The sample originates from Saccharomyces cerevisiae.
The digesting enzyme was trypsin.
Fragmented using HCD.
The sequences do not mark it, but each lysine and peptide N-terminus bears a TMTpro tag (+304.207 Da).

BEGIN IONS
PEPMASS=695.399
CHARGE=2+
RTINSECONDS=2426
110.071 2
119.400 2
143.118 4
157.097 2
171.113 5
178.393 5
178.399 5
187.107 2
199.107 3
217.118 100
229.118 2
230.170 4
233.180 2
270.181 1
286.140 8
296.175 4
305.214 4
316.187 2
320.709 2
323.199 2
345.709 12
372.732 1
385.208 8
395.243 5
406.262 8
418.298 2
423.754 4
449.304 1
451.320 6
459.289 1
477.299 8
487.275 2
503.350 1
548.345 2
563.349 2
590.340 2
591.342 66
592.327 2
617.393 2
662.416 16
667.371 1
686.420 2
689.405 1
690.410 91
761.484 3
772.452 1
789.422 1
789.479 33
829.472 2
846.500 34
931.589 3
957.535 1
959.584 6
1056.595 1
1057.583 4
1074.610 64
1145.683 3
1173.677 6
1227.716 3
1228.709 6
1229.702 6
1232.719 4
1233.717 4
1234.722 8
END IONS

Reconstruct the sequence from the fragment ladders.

Precursor: m/z 695.399; charge: 2+; neutral mass: 1388.783 Da.

b series, reading in from the N-terminus, initial value a proton (1.007):
b1 406.262: +405.255 = T with the terminal +304.21
b2 477.299: +71.037 = A
b3 591.342: +114.043 = N
b4 690.410: +99.068 = V
b5 789.479: +99.069 = V
b6 846.500: +57.021 = G
b7 959.584: +113.084 = L/I
b8 1074.610: +115.026 = D
b9 1173.677: +99.067 = V
Beyond the last b ion, up to the whole peptide (MH+, less water): 198.10 = a gap that may be P + T (this step gives no order)

That gives TANVVGLDV{198.10}; these steps do not settle the rest. Read L as L or I.

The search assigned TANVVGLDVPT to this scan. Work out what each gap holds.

PT weighs 198.100, for the gap of 198.10.
Whole peptide: calculated 1388.784 Da, measured 1388.783.

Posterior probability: 99%
Marked peaks: int GL-CO 143.118, int VG 157.097, int GL 171.113, y2-H2O 199.107, y2 217.118, int LD 229.118, int VGL 270.181, int GLD 286.140, tag ion 305.214, y3 316.187, int VGLD 385.208, b1 406.262, a2 449.304, b2-H2O 459.289, b2 477.299, a3 563.349, b3 591.342, a4 662.416, b4 690.410, a5 761.484, b5-NH3 772.452, b5 789.479, b6-NH3 829.472, b6 846.500, a7 931.589, b7 959.584, b8-H2O 1056.595, b8-NH3 1057.583, b8 1074.610, a9 1145.683, b9 1173.677